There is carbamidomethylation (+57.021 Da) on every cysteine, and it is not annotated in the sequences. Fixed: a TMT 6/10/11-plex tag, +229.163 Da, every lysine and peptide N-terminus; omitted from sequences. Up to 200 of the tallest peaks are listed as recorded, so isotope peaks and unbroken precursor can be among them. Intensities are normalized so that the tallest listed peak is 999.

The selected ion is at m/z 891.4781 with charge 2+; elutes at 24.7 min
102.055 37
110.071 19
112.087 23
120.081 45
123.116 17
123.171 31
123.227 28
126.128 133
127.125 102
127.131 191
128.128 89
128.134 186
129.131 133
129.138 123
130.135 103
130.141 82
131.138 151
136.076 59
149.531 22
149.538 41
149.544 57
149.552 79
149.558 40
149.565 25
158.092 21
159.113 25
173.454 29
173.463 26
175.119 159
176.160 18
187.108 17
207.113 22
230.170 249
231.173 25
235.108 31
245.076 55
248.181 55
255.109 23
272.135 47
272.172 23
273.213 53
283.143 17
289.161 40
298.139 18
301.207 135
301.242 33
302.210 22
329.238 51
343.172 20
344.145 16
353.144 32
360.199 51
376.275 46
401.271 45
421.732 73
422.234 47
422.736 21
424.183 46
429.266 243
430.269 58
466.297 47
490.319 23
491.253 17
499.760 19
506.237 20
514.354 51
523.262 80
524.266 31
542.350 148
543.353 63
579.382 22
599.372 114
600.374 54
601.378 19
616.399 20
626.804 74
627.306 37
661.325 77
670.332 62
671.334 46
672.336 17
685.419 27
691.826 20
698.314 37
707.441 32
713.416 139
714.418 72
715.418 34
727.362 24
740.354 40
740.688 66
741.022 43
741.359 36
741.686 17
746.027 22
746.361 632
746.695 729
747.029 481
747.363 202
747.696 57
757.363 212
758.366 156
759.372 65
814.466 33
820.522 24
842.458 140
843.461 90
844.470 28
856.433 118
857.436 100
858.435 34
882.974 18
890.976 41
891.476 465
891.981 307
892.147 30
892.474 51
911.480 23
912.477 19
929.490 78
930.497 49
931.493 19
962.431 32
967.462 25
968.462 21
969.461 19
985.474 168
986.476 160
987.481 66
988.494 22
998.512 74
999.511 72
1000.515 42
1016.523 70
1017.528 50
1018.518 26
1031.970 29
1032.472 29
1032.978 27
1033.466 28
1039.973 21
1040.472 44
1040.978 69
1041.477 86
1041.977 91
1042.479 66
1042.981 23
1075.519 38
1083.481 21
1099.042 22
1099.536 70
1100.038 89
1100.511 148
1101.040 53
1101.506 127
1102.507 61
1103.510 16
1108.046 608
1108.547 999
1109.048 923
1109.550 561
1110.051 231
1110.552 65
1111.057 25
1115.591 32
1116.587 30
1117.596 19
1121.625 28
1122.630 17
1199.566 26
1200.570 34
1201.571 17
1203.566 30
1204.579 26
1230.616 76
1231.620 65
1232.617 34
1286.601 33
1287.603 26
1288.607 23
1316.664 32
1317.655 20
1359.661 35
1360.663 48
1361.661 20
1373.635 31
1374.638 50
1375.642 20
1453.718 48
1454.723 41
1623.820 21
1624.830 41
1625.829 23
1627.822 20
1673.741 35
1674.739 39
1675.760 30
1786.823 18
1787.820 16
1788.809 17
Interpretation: VHLQLWDTAGQER
Estimated confidence: good
Molecular formula: C76[13C]4H125N22[15N]O23 | Theoretical neutral mass: 1780.9423 Da | Error: -0.4 ppm | Intensity explained: 20% | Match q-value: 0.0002 | From protein: Ras-related protein Rab-27B (RAB27B, O00194) | Taxon: Homo sapiens
Fragment matches:
imm E	102.055
imm H	110.071
imm R-NH3	112.087
reporter	126.128
reporter	127.125
reporter	127.131
reporter	128.128
reporter	128.134
reporter	129.131
reporter	129.138
reporter	130.135
reporter	130.141
reporter	131.138
y1-NH3	158.092
y1	175.119
tag ion	230.170
tag ion 13C	231.173
a1	301.242
b1	329.238
b2	466.297
b3	579.382
y6	661.325
b4	707.441
y12++	727.362
b5	820.522
p++	891.476
p++ 13C	891.981
y8	962.431
y9	1075.519
b7	1121.625
b7 13C	1122.630
y10	1203.566
y10 13C	1204.579
y11	1316.664
y12	1453.718
y12 13C	1454.723

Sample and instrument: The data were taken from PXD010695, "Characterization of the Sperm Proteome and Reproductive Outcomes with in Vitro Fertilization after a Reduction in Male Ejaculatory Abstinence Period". Taxon: Homo sapiens. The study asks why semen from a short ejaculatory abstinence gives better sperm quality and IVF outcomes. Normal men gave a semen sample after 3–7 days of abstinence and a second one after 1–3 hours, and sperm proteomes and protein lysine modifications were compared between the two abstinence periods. Sample conditions: material: sperm from semen; clinical group: normal. The digesting enzyme was trypsin. Fragmentation: HCD; instrument: Orbitrap Fusion.